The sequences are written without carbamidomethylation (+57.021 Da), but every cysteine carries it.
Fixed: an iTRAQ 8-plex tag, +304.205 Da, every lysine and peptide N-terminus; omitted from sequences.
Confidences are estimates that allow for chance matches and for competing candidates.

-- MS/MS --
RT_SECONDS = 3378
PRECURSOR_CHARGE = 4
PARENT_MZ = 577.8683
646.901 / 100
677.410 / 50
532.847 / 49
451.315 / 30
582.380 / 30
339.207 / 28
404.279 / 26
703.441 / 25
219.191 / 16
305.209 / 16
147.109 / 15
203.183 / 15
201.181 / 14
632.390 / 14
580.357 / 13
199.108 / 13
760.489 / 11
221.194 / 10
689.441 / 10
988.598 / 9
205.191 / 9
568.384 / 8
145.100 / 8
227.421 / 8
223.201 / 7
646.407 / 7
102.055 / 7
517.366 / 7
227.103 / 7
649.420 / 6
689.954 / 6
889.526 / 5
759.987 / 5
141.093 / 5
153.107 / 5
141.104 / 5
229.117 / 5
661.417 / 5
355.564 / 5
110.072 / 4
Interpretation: VLDKVELLLPEK (99%)
PTMs: only the fixed ones
Molecular formula: C86[13C]21H186N23[15N]3O28
Theoretical neutral mass: 2307.4545 Da
Explained intensity: 69%
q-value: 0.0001
Labelled peaks:
m/z 646.901: b6 2+
m/z 677.410: y3
m/z 532.847: b4 2+
m/z 451.315: y1
m/z 582.380: b5 2+
m/z 339.207: y3 2+
m/z 404.279: b1
m/z 703.441: b7 2+
m/z 305.209: cleaved tag
m/z 632.390: b3
m/z 580.357: y2
m/z 199.108: int PE-CO
m/z 102.055: imm(E)
m/z 517.366: b2
m/z 227.103: int PE
m/z 759.987: b8 2+
m/z 229.117: int LD
m/z 661.417: int LDK

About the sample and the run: The sample was prepared from Capra hircus. The sample: strain: Anhui white goat; material: ovary; itraq mix: prepubertal and pubertal ovaries. The digestion used trypsin. The instrument in this experiment was Q Exactive HF.